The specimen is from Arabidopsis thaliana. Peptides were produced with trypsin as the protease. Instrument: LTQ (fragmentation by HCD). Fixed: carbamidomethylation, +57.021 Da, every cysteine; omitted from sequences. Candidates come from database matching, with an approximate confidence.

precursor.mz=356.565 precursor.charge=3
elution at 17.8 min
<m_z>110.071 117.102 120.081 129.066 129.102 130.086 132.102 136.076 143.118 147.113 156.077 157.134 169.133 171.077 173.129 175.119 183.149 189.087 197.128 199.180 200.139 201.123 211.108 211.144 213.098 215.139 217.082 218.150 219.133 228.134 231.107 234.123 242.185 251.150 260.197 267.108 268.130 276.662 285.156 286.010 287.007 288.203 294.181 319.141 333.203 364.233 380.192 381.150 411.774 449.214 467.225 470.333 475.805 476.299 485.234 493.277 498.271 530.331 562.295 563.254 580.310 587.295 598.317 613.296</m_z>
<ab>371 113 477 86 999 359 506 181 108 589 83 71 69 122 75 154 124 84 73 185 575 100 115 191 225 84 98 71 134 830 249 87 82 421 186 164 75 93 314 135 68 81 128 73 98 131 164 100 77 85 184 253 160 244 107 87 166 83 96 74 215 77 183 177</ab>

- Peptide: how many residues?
  The peptide has 9 residues.

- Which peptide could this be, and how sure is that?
  VQEIKPIIK
Estimated confidence: 98%

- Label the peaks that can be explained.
  129.10 y1-H2O, 228.13 b2, 147.11 y1, 200.14 a2, 130.09 y1-NH3, 470.33 y4, 476.30 y8-NH3^2, 260.20 y2, 475.81 y8-H2O^2, 211.11 b2-NH3, 242.19 y2-H2O, 411.77 y7-H2O^2

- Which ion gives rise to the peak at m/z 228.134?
  m/z 228.134, ion b2, the first 2 residues (VQ), charge 1+.